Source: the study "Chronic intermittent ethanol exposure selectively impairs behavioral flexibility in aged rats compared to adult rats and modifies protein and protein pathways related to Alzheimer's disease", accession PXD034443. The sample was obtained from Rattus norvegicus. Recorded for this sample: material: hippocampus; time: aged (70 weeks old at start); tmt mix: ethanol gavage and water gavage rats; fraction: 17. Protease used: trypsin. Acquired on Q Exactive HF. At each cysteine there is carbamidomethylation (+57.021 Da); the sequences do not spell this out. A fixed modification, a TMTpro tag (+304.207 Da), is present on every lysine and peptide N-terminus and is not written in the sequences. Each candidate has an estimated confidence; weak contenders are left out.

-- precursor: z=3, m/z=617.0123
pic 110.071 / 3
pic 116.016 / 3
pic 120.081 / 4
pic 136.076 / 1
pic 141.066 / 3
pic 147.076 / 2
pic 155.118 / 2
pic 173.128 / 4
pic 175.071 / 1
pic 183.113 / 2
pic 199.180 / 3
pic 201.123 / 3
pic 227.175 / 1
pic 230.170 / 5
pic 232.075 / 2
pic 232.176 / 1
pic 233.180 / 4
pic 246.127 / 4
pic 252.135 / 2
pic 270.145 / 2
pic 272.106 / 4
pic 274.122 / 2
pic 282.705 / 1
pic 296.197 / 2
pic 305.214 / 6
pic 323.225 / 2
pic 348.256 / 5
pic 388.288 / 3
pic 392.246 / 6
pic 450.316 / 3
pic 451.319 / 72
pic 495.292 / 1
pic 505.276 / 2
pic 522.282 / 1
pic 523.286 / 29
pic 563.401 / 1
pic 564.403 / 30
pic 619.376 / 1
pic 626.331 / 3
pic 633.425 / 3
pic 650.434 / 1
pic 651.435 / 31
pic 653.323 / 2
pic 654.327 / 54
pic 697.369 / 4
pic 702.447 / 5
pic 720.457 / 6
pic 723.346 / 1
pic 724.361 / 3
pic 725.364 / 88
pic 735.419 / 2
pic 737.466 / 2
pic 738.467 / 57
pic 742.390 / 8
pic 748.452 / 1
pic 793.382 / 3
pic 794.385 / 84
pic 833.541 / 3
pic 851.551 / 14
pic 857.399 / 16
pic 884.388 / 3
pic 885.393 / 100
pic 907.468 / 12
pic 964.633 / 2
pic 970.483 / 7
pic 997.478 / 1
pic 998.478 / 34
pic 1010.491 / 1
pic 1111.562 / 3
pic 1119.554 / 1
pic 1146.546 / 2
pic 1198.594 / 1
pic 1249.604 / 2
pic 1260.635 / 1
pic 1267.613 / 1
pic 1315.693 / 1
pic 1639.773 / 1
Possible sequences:
- SMMACLLSSLK [very high]
Chemical formula: C67[13C]14H143N15[15N]4O22S3; Intensity explained: 76%; Backbone bonds with an ion: 10 of 10; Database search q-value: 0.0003; Order not fixed by the main ion series: none
Fragment assignments: b5 (885.393), b4 (725.364), y1 (451.319), y4 (738.467), b3 (654.327), b6 (998.478), y3 (651.435), y2 (564.403), b2 (523.286), a5 (857.399), y5 (851.551), a6 (970.483), y4-H2O (720.457), whole tag (305.214), b1 (392.246), int LS-CO (173.128), int CL-CO (246.127), a4 (697.369), int LS (201.123), a3 (626.331), y3-H2O (633.425), int LL-CO (199.180), y5-H2O (833.541), b7 (1111.562), int CL (274.122), int AC (232.075), int LS-H2O (183.113), b2-H2O (505.276), y6 (964.633), int SS-CO (147.076), b9-H2O (1267.613), int LL (227.175), y2^2 (282.705), int SS (175.071), b8 (1198.594), a2 (495.292)